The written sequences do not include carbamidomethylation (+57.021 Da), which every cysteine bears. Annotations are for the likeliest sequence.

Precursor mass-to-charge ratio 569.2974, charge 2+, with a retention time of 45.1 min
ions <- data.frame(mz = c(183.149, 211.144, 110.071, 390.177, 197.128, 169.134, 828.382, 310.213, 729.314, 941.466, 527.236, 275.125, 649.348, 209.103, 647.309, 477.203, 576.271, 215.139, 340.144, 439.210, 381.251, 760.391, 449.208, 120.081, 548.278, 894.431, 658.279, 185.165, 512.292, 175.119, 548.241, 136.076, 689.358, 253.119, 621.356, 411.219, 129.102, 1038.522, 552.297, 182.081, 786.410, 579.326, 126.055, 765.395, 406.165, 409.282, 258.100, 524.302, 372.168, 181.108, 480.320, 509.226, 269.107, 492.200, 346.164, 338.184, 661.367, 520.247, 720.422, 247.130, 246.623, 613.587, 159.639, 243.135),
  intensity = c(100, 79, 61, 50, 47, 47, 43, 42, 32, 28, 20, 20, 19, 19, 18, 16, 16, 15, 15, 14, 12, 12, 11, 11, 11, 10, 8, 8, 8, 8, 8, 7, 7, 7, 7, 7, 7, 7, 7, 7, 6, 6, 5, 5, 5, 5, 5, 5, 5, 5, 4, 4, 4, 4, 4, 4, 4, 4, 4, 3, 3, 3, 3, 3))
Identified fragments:
ion	m/z
imm H	110.071
imm Y	136.076
a2	169.134
int. HA-CO	181.108
y1	182.081
int. PL-CO	183.149
b2	197.128
int. HA	209.103
int. PL	211.144
int. HH-CO	247.130
y2	253.119
int. MH	269.107
int. HH	275.125
b3	310.213
int. AMH	340.144
int. HHA	346.164
y3-H2O	372.168
int. PLVA	381.251
y3	390.177
int. MHH	406.165
b4	409.282
int. VAMH	439.210
int. AMHH	477.203
b5	480.320
y4-H2O	509.226
int. PLVAM	512.292
y4	527.236
int. PLVAMH	649.348
y5	658.279
y6	729.314
y7	828.382
y8	941.466
y9	1038.522
ID: VPLVAMHHAY (secure)
Formula: C53H80N14O12S; Theoretical neutral mass: 1136.5801 Da; Explained intensity: 77%; Bonds covered: 9 of 9; Source protein: Sarcosine dehydrogenase, mitochondrial (SARDH, Q9UL12); Residues: 286-295; Taxon: Homo sapiens

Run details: The sample was taken from Homo sapiens. How were the ions fragmented? By HCD.